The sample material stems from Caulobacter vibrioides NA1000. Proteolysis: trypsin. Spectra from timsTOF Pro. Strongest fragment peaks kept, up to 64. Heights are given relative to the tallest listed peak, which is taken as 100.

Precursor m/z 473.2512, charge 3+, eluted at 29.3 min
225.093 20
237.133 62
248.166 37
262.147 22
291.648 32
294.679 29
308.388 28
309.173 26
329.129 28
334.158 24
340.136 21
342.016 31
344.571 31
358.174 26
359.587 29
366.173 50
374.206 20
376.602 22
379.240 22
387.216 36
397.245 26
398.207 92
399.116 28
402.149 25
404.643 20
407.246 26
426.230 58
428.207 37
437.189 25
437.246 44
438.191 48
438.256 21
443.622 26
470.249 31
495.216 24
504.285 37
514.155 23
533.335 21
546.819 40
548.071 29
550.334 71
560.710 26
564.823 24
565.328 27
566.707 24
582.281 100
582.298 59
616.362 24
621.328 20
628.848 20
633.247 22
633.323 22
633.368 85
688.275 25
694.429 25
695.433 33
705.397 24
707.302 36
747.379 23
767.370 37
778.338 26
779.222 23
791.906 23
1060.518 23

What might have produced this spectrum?
1. VHLSLTANPSHLE (prob. 0.99)

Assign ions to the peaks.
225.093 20 unassigned
237.133 62 b2
248.166 37 unassigned
262.147 22 unassigned
291.648 32 y5^2
294.679 29 unassigned
308.388 28 unassigned
309.173 26 unassigned
329.129 28 unassigned
334.158 24 unassigned
340.136 21 unassigned
342.016 31 unassigned
344.571 31 unassigned
358.174 26 unassigned
359.587 29 unassigned
366.173 50 unassigned
374.206 20 unassigned
376.602 22 unassigned
379.240 22 unassigned
387.216 36 unassigned
397.245 26 unassigned
398.207 92 y3
399.116 28 unassigned
402.149 25 unassigned
404.643 20 unassigned
407.246 26 unassigned
426.230 58 unassigned
428.207 37 unassigned
437.189 25 unassigned
437.246 44 b4
438.191 48 unassigned
438.256 21 unassigned
443.622 26 unassigned
470.249 31 unassigned
495.216 24 unassigned
504.285 37 unassigned
514.155 23 unassigned
533.335 21 unassigned
546.819 40 unassigned
548.071 29 unassigned
550.334 71 b5
560.710 26 unassigned
564.823 24 unassigned
565.328 27 unassigned
566.707 24 unassigned
582.281 100 y5
582.298 59 y11-H2O^2
616.362 24 unassigned
621.328 20 unassigned
628.848 20 unassigned
633.247 22 unassigned
633.323 22 unassigned
633.368 85 b6-H2O
688.275 25 unassigned
694.429 25 unassigned
695.433 33 unassigned
705.397 24 unassigned
707.302 36 unassigned
747.379 23 unassigned
767.370 37 y7
778.338 26 unassigned
779.222 23 unassigned
791.906 23 unassigned
1060.518 23 unassigned

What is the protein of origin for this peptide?
2-oxoglutarate dehydrogenase E1 component (sucA, A0A0H3C4B5), residues 348 to 360.

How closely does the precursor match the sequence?
From the calculated m/z, 473.2527, an error of -3.1 ppm follows.

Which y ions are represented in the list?
y3, y5 and y7.